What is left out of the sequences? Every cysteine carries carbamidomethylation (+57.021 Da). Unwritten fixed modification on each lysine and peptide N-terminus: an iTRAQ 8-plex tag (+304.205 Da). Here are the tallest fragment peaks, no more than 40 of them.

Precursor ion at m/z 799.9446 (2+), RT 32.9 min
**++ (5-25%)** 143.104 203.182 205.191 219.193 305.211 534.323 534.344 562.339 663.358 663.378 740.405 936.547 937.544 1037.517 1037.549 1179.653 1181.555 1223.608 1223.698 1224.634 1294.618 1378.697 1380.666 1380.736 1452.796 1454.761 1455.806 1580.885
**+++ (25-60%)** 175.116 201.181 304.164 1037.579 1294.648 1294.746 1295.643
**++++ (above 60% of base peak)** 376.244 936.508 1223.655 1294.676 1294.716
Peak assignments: 175.116 = y1 | 740.405 = y6 | 936.508 = y8 | 1037.549 = y9 | 1223.655 = y10 | 376.244 = b1 | 562.339 = b2 | 663.378 = b3 | 1224.634 = b8 | 534.344 = a2 | 305.211 = intact tag
Leading candidate: AWTPVTYTVTR, probability 99%
Chemical formula: C67[13C]7H115N18[15N]O20
Share of listed intensity explained: 36%
Taxon: Felis catus
Observed mass: 1597.875 Da

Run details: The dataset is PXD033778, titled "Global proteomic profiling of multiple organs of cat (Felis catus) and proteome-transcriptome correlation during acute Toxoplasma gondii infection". The analysed material came from Felis catus. Experimental condition: time: 7 days post-infection. The digesting enzyme was trypsin. Spectra from TripleTOF 5600.